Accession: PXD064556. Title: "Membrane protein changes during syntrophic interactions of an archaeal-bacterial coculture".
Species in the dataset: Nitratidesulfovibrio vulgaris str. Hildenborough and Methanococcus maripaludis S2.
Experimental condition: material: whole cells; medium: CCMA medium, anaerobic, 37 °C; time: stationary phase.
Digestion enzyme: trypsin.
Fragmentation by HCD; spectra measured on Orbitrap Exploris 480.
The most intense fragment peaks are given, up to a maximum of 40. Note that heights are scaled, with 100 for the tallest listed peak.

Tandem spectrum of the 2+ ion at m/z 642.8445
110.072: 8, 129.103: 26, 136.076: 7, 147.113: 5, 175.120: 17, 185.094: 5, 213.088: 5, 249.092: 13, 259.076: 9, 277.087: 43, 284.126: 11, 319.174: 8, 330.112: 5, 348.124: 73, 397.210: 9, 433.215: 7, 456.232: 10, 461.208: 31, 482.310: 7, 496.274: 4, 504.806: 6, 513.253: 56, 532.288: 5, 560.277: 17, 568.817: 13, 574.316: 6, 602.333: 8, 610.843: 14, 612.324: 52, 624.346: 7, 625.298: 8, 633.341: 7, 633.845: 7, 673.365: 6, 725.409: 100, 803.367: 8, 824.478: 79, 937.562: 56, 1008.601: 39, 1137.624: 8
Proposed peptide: M[Oxidation]EALVLVGHGSR (firm, 99%)
Modifications: oxidation on M1
Formula: C54H93N17O17S
Theoretical neutral mass: 1283.6656 Da
Mass error: +6.9 ppm
Bond coverage: 9 of 11
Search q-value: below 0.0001
From protein: Sirohydrochlorin cobaltochelatase (cbiX, P61819)
Position in protein: 1-12
Species: Methanococcus maripaludis
Precursor neutral mass: 1283.674 Da
Explained peaks:
mz,ion
175.120,y1
319.174,y3
456.232,y4
513.253,y5
612.324,y6
725.409,y7
824.478,y8
937.562,y9
1008.601,y10
504.806,y10 2+
277.087,b2
348.124,b3
461.208,b4
560.277,b5
673.365,b6
213.088,b2-CH4SO
259.076,b2-H2O
284.126,b3-CH4SO
330.112,b3-H2O
397.210,b4-CH4SO
249.092,a2
433.215,a4
610.843,parent-CH4SO 2+
110.072,H immonium